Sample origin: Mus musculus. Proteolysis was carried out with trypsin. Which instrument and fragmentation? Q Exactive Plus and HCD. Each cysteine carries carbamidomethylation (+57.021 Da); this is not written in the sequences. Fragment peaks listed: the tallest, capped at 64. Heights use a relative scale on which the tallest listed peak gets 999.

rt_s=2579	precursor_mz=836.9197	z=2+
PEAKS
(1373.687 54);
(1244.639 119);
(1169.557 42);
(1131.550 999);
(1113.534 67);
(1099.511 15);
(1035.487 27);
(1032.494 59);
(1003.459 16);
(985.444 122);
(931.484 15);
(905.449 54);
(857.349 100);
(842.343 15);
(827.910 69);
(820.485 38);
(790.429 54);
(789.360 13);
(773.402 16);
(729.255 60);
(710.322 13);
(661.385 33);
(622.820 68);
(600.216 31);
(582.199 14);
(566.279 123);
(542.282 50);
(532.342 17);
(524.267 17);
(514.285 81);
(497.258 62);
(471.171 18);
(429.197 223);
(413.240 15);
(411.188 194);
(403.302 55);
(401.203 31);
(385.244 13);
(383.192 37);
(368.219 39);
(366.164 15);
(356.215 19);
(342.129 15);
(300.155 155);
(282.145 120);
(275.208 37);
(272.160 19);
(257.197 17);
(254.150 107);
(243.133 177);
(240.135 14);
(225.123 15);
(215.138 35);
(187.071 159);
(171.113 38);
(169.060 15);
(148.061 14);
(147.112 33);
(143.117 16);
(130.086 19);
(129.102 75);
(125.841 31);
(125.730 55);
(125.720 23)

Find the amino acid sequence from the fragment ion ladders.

Neutral precursor mass: 1671.825 Da, from m/z 836.9197 at charge 2+.

Here is the y series, read from the C-terminus and starting from water plus a proton (19.018):
y1 147.112: +128.094 = K
y2 275.208: +128.096 = K
y3 403.302: +128.094 = K
y4 532.342: +129.040 = E
y5 661.385: +129.043 = E
y6 790.429: +129.044 = E
y7 905.449: +115.020 = D
y9 1131.550: +226.101 = a gap that could be E + P
y10 1244.639: +113.089 = L/I
y11 1373.687: +129.048 = E
MH+ minus the last y ion: 299.15 = a gap that could be L/I + W

Beginning at a proton (1.007), read the b ions from the N-terminus:
b? 187.071: +186.064 = a gap that could be W, or A + D, or E + G
b? 300.155: +113.084 = L/I
b? 429.197: +129.042 = E
b? 542.282: +113.085 = L/I

Putting the steps together: [gap 186.064]LEL[gap 226.101]DEEEKKK. This is not a full sequence. Any L could be I.

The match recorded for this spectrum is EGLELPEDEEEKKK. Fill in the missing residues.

Gap 186.064 -> EG (186.064)
Gap 226.101 -> PE (226.095)
Peptide mass: 1671.820 Da (calculated).

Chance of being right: 99%
Fragment assignments:
y1 147.112
y2 275.208
y3 403.302
y4 532.342
y5 661.385
y6 790.429
y7 905.449
y9 1131.550
y9++ 566.279
y10 1244.639
y10++ 622.820
y11 1373.687
b2 187.071
b3 300.155
b4 429.197
b5 542.282
y1-H2O 129.102
y1-NH3 130.086
y2-H2O 257.197
y6-NH3 773.402
y9-H2O 1113.534
b2-H2O 169.060
b3-H2O 282.145
b4-H2O 411.188
b5-H2O 524.267
a3 272.160
a4 401.203
a5 514.285
precursor-H2O++ 827.910
GL-CO internal 143.117
GL internal 171.113
LE-CO internal 215.138
LE-H2O internal 225.123
LE internal 243.133
PED internal 342.129
LEL internal 356.215
GLEL internal 413.240
PEDE internal 471.171
PEDEE internal 600.216
PEDEEE internal 729.255